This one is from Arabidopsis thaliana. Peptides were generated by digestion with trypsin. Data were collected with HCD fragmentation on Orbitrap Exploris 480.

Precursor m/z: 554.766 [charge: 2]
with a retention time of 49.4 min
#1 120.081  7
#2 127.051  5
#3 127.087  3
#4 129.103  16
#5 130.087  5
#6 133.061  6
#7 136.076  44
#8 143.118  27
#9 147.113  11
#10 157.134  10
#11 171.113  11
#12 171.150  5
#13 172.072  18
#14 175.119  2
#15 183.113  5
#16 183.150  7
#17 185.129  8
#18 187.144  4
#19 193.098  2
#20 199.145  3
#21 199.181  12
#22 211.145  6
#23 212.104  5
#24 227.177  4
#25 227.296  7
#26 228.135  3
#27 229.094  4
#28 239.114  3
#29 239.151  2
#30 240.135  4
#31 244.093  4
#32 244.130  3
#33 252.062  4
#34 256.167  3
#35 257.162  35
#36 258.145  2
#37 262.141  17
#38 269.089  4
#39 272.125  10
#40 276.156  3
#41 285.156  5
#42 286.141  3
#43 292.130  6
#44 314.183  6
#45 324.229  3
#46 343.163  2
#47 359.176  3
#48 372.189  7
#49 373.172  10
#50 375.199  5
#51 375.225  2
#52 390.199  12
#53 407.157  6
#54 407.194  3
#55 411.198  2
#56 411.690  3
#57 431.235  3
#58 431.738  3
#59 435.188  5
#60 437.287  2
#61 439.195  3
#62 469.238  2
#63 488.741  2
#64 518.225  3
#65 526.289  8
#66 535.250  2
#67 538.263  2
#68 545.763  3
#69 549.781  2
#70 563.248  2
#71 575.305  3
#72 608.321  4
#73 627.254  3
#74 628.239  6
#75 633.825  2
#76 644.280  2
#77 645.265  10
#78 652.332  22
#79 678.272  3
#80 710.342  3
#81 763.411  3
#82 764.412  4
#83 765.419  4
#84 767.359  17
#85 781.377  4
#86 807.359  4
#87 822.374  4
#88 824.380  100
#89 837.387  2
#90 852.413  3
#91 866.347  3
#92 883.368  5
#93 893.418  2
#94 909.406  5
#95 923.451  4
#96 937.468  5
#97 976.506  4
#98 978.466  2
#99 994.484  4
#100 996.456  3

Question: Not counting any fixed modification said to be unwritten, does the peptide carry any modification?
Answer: No, none.

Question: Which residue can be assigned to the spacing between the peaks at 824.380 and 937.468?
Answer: The observed gap, 113.088, agrees with the residue mass of leucine or isoleucine (L/I), 113.084.

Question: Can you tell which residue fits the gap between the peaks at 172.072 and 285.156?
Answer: That is a gap of 113.084, so it matches leucine or isoleucine (L/I) (residue mass 113.084).

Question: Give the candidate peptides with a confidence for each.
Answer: GGGLGDVYQDK
Match probability: 99%

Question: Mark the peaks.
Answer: y1-H2O+ (129.103) | y1-NH3+ (130.087) | immonium Y (136.076) | int. GL-CO (143.118) | y1+ (147.113) | int. GL (171.113) | b3+ (172.072) | int. GGL (228.135) | int. QD (244.093) | y2-H2O+ (244.130) | a4+ (257.162) | y2+ (262.141) | int. GDV (272.125) | b4+ (285.156) | int. LGD (286.141) | int. YQ (292.130) | int. GLGD (343.163) | y3-H2O+ (372.189) | y3-NH3+ (373.172) | y3+ (390.199) | int. YQD (407.157) | int. GDVY (435.188) | b6-H2O+ (439.195) | y8++ (469.238) | y9-H2O++ (488.741) | y4-H2O+ (535.250) | b7-H2O+ (538.263) | precursor-H2O++ (545.763) | y5+ (652.332) | y6+ (767.359) | y7-NH3+ (807.359) | y7+ (824.380) | y8+ (937.468) | y9+ (994.484)

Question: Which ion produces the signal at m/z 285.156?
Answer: That peak, m/z 285.156, is b4+: the first 4 residues (GGGL), charge 1+.